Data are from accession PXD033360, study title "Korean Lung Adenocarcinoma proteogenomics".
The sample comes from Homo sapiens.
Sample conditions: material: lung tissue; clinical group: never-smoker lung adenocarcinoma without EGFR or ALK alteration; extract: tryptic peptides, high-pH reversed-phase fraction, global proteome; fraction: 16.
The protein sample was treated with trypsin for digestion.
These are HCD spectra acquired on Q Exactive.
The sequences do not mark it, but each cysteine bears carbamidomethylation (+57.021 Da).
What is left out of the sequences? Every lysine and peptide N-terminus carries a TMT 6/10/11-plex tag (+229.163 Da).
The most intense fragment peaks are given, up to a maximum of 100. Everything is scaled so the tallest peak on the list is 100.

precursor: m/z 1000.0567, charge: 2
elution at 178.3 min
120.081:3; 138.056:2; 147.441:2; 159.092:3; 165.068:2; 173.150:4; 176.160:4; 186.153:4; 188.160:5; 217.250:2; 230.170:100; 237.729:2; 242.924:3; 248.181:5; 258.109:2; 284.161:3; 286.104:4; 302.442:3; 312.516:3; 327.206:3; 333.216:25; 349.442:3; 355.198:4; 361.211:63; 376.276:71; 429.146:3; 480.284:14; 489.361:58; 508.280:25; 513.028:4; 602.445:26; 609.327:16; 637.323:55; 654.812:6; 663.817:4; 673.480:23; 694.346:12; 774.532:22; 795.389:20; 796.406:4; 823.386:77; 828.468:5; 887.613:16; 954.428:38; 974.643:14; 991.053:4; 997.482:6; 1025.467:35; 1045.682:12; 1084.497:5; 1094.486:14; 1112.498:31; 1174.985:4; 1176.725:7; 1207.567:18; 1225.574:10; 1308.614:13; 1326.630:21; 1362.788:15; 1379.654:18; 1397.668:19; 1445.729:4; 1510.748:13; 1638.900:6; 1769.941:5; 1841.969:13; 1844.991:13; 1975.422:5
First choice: MFEGEMASLTAILK
Probability: 99%
Alternative assignments: none close
Modifications: only the fixed ones | Theoretical neutral mass: 1998.0936 Da | Error: +2.6 ppm | Share of listed intensity explained: 87% | Bonds covered: 13 of 13 | From protein: Ketosamine-3-kinase (FN3KRP, Q9HA64) | Protein's organism: Homo sapiens | Stretches of unproven order: none
Assignments: immonium F 120.08, intact tag 230.17, a1 333.22, b1 361.21, y1 376.28, a2 480.28, y2 489.36, b2 508.28, y3 602.45, a3 609.33, b3 637.32, y4 673.48, b4 694.35, y5 774.53, a5 795.39, b5 823.39, y6 887.61, b6 954.43, y7 974.64, precursor-H2O²⁺ 991.05, b7 1025.47, y8 1045.68, a8 1084.50, b8-H2O 1094.49, b8 1112.50, y9 1176.73, b9-H2O 1207.57, b9 1225.57, b10-H2O 1308.61, b10 1326.63, y11 1362.79, b11-H2O 1379.65, b11 1397.67, b12 1510.75, y13 1638.90